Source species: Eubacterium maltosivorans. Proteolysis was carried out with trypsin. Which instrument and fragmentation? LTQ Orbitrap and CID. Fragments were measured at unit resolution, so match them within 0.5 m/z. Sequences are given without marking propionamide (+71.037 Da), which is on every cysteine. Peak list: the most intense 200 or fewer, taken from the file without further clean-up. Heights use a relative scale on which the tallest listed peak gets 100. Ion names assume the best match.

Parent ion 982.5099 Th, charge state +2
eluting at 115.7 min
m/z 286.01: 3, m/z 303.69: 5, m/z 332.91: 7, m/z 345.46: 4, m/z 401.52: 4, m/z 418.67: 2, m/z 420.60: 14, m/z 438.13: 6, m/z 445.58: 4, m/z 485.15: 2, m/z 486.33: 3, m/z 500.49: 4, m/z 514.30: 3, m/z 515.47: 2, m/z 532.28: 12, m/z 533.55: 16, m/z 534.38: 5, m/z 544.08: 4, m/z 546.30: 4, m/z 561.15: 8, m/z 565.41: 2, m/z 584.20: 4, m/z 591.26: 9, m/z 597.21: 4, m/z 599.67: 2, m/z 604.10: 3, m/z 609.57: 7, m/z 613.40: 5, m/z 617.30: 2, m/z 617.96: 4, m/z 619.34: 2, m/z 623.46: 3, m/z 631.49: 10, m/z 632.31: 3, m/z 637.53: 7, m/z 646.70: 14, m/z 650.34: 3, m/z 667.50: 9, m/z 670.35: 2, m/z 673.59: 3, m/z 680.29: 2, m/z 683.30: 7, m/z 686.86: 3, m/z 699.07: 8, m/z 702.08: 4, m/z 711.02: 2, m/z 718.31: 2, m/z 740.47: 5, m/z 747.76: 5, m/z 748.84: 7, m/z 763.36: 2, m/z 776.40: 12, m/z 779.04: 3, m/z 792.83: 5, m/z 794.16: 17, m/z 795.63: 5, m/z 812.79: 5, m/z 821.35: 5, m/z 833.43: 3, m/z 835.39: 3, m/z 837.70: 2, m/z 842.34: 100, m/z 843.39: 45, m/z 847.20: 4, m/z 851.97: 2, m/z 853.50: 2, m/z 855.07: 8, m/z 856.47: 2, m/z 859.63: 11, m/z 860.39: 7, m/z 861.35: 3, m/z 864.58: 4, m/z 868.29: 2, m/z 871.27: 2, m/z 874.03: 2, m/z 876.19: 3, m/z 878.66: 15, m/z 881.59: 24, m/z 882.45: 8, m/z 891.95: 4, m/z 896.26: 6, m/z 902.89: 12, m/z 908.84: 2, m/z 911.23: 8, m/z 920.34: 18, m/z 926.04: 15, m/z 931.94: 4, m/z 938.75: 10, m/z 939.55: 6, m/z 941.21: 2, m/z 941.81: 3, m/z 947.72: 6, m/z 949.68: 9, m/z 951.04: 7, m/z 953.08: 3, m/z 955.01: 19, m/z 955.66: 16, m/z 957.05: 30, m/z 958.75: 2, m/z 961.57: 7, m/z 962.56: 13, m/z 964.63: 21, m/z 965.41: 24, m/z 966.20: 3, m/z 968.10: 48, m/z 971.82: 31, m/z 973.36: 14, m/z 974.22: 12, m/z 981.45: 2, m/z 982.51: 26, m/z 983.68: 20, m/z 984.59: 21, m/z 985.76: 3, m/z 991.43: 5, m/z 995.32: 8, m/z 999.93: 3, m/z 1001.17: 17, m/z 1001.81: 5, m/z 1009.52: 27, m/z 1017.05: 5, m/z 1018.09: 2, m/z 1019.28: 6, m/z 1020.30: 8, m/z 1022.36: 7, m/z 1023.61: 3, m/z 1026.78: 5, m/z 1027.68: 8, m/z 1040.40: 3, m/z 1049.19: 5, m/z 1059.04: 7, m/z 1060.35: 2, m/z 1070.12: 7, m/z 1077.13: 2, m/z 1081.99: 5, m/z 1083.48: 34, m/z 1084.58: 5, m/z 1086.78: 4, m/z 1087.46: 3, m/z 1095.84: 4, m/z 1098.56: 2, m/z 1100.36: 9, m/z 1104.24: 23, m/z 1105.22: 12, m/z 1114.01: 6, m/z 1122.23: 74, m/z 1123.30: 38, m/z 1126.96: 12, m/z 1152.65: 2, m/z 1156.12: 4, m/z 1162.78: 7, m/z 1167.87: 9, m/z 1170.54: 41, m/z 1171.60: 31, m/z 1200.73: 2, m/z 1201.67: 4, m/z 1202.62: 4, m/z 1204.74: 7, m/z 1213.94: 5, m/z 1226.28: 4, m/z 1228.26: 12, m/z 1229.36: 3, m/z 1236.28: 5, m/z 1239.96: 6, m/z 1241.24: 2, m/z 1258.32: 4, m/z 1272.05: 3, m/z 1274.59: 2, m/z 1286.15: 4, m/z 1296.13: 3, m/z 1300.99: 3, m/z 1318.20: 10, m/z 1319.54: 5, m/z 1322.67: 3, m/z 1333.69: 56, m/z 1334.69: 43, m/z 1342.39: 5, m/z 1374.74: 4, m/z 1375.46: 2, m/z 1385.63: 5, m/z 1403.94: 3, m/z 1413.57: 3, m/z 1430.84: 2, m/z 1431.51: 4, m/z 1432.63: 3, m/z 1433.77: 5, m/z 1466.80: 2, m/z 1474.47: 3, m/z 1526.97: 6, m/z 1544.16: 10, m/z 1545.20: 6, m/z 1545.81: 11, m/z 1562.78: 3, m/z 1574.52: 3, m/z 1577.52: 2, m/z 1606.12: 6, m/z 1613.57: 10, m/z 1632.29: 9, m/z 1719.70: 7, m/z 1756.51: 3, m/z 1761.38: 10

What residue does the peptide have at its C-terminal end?
K, that is, lysine.

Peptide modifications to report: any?
None to report.

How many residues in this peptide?
19 residues in total.

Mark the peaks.
b5 532.28
y13++ 667.50
b7-H2O 776.40
b7 794.16
y8 842.34
y8 isotope 843.39
b9-H2O 920.34
y9 955.66
precursor-H2O++ 973.36
y10-NH3 or b10 1009.52
y11 1083.48
y11 isotope 1084.58
b11-H2O 1104.24
b11-H2O isotope 1105.22
b11 1122.23
b11 isotope 1123.30
y12 1170.54
y12 isotope 1171.60
y13 1333.69
y13 isotope 1334.69
b14-H2O 1413.57
b14 1431.51
b16-H2O 1613.57
y17 1719.70

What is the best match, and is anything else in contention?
{"MLDGDVYSGAIPVLLSEGK": "99%"}

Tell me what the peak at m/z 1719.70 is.
The peak at m/z 1719.70 is assigned to y17, which represents the last 17 residues (DGDVYSGAIPVLLSEGK), charge 1+.

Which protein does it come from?
Endolytic murein transglycosylase (mltG, A0A4P9C7S5), residues 252 to 270.